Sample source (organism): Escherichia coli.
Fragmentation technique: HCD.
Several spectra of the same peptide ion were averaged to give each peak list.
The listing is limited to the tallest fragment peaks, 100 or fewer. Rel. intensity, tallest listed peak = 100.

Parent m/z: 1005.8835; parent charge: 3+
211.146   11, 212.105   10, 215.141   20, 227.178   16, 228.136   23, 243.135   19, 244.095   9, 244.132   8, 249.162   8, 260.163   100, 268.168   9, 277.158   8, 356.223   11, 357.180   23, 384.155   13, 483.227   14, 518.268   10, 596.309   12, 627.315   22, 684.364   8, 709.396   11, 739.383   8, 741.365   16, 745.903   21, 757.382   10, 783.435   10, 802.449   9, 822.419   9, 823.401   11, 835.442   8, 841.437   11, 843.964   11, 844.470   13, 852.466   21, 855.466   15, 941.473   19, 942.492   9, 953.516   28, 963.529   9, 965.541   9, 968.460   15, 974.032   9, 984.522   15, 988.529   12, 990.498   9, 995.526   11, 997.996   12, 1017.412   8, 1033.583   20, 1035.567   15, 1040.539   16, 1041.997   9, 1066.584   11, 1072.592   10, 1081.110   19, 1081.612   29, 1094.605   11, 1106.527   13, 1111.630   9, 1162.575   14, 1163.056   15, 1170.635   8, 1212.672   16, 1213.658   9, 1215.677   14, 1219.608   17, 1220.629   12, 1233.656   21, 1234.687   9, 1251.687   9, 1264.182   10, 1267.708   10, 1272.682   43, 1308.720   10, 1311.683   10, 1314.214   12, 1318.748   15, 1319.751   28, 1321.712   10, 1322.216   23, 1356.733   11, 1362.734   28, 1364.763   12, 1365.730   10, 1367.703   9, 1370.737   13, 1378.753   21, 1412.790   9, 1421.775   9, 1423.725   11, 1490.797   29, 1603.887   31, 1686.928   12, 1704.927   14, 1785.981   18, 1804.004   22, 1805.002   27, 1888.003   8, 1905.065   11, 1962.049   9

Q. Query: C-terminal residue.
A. It is glutamine (Q).

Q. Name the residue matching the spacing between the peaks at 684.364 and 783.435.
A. The residue matching the gap of 99.071 is valine (V), residue mass 99.068.

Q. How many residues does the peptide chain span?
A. The peptide has 27 residues.

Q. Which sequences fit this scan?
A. LNEVDLVLHSLEQITVTKQPNGDVIIQ
Assignment confidence: secure

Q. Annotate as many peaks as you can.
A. 212.105: int PN, 215.141: int IT, 227.178: int II, 228.136: b2, 243.135: y2-NH3, 244.095: int NE, 260.163: y2, 356.223: y3-NH3, 357.180: b3, 384.155: int PNGD, 483.227: int PNGDV, 596.309: int PNGDVI, 684.364: b6, 745.903: b13++, 783.435: b7, 802.449: b14++, 843.964: b15-H2O++, 844.470: b15-H2O++ 13C, 855.466: y8, 1033.583: b9, 1072.592: b19-NH3++, 1081.110: b19++, 1081.612: b19++ 13C, 1094.605: y10-NH3, 1111.630: y10, 1212.672: y11, 1213.658: y11 13C, 1215.677: b11-H2O, 1264.182: b23-NH3++, 1272.682: b23++, 1322.216: b24++, 1362.734: b12, 1378.753: b25++, 1412.790: y13, 1490.797: b13, 1603.887: b14, 1686.928: b15-H2O, 1704.927: b15, 1785.981: b16-H2O, 1804.004: b16, 1805.002: b16 13C, 1888.003: b17-NH3, 1905.065: b17

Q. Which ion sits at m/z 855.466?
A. For m/z 855.466, the assignment is y8: the last 8 residues (PNGDVIIQ), charge 1+.

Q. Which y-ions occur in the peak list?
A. y2, y8, y10, y11 and y13.

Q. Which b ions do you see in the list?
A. b2, b3, b6, b7, b9, b12, b13, b14, b15, b16, b17, b19, b23, b24 and b25.